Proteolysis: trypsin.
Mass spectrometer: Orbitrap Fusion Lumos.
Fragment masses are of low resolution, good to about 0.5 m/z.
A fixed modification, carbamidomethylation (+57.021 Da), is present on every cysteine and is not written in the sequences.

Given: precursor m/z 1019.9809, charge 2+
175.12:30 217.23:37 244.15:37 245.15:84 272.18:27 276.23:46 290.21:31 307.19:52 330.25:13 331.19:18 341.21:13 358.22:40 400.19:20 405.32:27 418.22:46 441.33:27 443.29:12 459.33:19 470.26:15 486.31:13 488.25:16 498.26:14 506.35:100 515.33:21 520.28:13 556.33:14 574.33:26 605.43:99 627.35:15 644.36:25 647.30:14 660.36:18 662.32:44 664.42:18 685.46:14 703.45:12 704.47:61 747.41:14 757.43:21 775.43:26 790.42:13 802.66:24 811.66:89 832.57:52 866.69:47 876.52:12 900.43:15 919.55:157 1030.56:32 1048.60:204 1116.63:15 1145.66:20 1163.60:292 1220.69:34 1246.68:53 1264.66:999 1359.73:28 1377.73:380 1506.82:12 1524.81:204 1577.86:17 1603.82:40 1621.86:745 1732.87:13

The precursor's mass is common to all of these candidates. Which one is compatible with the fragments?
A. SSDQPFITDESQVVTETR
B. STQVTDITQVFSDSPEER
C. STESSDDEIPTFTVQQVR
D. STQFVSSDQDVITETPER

Which one? A, SSDQPFITDESQVVTETR.

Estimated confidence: near certain
Peak assignments:
  1264.66 y11
  1621.86 y14
  1377.73 y12
  1163.60 y10
  1524.81 y13
  1048.60 y9
  919.55 y8
  506.35 y4
  605.43 y5
  811.66 y14^2
  704.47 y6
  1246.68 y11-18
  832.57 y7
  866.69 y15-18^2
  276.23 y2
  418.22 b4
  662.32 b6
  1603.82 y14-18
  1030.56 y9-18
  290.21 b3
  1359.73 y12-18
  405.32 y3
  272.18 b3-18
  775.43 b7
  644.36 b6-18
  802.66 y14-18^2
  515.33 b5
  757.43 b7-18
  400.19 b4-18
  498.26 b5-17
  1506.82 y13-18